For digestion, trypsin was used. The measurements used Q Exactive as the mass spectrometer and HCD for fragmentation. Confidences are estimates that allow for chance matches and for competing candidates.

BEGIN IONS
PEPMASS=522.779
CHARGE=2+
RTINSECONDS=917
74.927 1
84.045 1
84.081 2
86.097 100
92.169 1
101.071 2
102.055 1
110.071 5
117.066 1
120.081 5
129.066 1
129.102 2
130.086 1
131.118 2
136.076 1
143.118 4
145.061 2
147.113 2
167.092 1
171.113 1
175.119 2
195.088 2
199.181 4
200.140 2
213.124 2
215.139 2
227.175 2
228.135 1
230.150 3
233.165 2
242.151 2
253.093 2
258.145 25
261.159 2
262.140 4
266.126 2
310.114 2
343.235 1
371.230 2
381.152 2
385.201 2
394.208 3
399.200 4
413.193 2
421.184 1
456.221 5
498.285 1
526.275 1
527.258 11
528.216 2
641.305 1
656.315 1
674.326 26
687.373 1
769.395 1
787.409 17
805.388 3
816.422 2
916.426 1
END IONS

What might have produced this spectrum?
SGIIFAGHDK
ID confidence: 99%

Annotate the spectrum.
Imm-K-NH3: 84.08
Imm-L/I: 86.10
internal AG-CO: 101.07
Imm-H: 110.07
a2: 117.07
Imm-F: 120.08
internal AG: 129.07
y1-H2O: 129.10
y1-NH3: 130.09
internal GI-CO: 143.12
b2: 145.06
y1: 147.11
internal GH-CO: 167.09
internal GI: 171.11
internal GH: 195.09
internal II-CO: 199.18
internal II: 227.18
a3: 230.15
internal IF-CO: 233.17
internal HD: 253.09
b3: 258.15
internal IF: 261.16
y2: 262.14
internal AGH: 266.13
internal GHD: 310.11
a4: 343.24
b4: 371.23
internal AGHD: 381.15
y7-H2O^2: 385.20
y7^2: 394.21
y3: 399.20
internal FAGH: 413.19
y4: 456.22
y5: 527.26
y6-H2O: 656.32
y6: 674.33
y7-H2O: 769.40
y7: 787.41